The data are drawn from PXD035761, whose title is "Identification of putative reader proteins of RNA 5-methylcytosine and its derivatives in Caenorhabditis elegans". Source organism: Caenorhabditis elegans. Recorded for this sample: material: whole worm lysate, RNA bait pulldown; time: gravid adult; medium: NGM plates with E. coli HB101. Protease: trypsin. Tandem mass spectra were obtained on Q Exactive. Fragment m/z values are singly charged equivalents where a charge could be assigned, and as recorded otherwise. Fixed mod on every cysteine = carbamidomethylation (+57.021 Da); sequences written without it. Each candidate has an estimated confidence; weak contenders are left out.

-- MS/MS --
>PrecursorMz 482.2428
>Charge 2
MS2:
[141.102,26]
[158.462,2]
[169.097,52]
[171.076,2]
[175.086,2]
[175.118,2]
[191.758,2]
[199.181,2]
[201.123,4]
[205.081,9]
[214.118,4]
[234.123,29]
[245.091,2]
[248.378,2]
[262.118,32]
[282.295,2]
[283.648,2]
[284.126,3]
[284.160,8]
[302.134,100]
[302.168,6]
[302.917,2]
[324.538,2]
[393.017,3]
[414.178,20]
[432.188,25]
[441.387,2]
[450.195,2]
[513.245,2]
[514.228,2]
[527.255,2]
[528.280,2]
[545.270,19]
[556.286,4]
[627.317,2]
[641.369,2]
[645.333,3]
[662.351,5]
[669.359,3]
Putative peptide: NFSTIVPAD (secure, 98%)
Molecular formula: C43H66N10O15
Calculated mass: 962.4709 Da
Backbone bonds with an ion: 4 of 8
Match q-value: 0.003
Protein match: Acetyl-CoA carboxylase (pod-2, H2L0M0)
Protein positions: 1856-1864
Residues the ladder does not order: N1-F2, S3-T4, I5-V6, A8-D9
Fragment annotation: 205.081 [y2] | 302.134 [y3] | 262.118 [b2] | 450.195 [b4] | 662.351 [b6] | 284.126 [y3-H2O] | 245.091 [b2-NH3] | 432.188 [b4-H2O] | 545.270 [b5-H2O] | 234.123 [a2] | 141.102 [internal-PA-CO] | 169.097 [internal-PA] | 284.160 [internal-STI-H2O] | 302.168 [internal-STI]